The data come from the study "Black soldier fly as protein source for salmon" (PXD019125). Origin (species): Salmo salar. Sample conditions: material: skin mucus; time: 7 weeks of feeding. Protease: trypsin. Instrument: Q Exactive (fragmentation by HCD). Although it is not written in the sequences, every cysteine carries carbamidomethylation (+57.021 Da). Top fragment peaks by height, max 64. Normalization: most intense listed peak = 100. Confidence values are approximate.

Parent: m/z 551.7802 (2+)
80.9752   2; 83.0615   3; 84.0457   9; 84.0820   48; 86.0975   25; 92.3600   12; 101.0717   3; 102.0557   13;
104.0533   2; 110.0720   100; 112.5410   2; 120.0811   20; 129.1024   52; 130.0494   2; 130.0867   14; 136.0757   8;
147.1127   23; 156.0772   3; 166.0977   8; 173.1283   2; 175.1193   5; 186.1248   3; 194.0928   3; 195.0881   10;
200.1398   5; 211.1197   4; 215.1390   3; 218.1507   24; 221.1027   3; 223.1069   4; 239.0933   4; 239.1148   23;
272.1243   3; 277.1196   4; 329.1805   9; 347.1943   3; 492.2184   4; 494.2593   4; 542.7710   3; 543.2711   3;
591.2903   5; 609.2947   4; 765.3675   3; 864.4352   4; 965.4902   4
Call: HTVGDVFEAK (confident, 99%)
Explained intensity: 77%
Backbone bonds with an ion: 7 of 9
Order not fixed by the main ion series: G4-V6
Peak annotations: K-NH3 immonium (84.08); E immonium (102.06); H immonium (110.07); F immonium (120.08); y1-H2O (129.10); y1-NH3 (130.09); y1 (147.11); y2-H2O (200.14); a2 (211.12); y2 (218.15); b2-H2O (221.10); b2 (239.11); VGD internal (272.12); FE internal (277.12); y3-H2O (329.18); y3 (347.19); b5-H2O (492.22); y4 (494.26); p-H2O 2+ (542.77); p-NH3 2+ (543.27); b6-H2O (591.29); b6 (609.29); y7 (765.37); y8 (864.44); y9 (965.49)